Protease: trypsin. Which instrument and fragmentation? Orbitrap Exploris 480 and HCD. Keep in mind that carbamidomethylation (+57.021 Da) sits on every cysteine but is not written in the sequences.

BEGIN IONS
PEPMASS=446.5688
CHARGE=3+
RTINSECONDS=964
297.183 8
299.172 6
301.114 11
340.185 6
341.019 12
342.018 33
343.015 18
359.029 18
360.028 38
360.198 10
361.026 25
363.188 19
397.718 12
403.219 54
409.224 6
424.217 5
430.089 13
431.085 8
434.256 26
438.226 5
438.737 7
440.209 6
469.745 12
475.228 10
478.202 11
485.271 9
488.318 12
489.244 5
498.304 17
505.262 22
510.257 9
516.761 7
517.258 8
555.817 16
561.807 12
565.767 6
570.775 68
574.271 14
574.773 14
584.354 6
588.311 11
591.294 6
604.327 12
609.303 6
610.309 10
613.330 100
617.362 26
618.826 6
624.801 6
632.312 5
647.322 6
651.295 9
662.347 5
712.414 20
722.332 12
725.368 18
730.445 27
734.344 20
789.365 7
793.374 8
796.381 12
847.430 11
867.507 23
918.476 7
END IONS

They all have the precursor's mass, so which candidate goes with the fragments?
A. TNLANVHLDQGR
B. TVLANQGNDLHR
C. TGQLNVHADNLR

A = TNLANVHLDQGR.

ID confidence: 99%
Assigned peaks: 299.172 is int NLA, 301.114 is int DQG, 360.198 is y3+, 363.188 is y6++, 469.745 is y8++, 475.228 is y4+, 505.262 is y9++, 561.807 is y10++, 588.311 is y5+, 610.309 is y11-NH3++, 613.330 is b6+, 618.826 is y11++, 725.368 is y6+